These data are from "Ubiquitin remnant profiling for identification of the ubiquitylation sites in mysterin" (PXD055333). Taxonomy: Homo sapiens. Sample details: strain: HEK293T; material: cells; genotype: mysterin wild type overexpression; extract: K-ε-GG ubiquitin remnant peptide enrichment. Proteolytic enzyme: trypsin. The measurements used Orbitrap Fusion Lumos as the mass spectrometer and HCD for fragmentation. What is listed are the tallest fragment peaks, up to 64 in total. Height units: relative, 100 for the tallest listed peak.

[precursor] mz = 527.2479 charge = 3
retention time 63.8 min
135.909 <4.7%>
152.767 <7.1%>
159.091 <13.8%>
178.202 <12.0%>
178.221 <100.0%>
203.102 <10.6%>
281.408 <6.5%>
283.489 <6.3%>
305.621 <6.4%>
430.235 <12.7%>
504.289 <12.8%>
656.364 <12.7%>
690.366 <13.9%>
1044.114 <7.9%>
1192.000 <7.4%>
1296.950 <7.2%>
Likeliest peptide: TEWEGTWWK[GG]SR
Assignment confidence: uncertain
Alternative assignments: none
Fragment assignments:
504.289	y3+
690.366	y4+
203.102	a2+
159.091	immonium W